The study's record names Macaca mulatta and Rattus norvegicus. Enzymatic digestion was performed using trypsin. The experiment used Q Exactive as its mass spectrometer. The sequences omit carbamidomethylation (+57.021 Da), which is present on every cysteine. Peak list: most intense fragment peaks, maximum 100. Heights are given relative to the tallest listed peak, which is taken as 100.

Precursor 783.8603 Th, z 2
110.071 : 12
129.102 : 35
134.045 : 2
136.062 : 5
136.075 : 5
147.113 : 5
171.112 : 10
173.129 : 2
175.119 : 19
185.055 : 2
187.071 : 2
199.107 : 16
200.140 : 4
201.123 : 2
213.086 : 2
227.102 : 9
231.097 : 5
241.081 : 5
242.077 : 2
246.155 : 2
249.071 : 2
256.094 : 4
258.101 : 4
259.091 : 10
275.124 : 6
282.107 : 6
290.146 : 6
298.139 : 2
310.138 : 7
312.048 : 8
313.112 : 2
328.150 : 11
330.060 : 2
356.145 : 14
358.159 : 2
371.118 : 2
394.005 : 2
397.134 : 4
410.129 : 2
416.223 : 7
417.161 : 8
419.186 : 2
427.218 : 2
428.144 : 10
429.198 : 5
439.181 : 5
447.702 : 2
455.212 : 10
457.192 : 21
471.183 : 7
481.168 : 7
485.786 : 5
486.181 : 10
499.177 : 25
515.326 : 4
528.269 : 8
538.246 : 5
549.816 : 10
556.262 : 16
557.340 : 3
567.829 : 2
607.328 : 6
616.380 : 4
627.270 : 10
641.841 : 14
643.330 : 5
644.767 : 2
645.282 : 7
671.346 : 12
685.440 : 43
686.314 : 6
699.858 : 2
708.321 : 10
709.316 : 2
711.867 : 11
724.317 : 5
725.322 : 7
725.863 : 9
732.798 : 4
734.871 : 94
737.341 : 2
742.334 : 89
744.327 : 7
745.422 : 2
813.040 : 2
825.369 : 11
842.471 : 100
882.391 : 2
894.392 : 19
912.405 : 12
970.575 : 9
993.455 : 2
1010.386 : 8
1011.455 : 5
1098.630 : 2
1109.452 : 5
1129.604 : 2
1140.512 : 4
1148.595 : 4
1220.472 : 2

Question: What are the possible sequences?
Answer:
1. ADS[+79.9663]DGAKPETVAVAR | confident

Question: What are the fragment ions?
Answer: y1 = 175.12, b2 = 187.07, y2 = 246.16, b3-98 = 256.09, PET-18 internal = 310.14, PET internal = 328.15, b4-98 = 371.12, PETV internal = 427.22, b5-98 = 428.14, y9^2 = 485.79, b6-98 = 499.18, y5 = 515.33, y11^2 = 549.82, y12^2 = 607.33, y6 = 616.38, b7-98 = 627.27, y13-98^2 = 641.84, b8-98 = 724.32, precursor-98^2 = 734.87, y7 = 745.42, y8 = 842.47, y9 = 970.58, y11 = 1098.63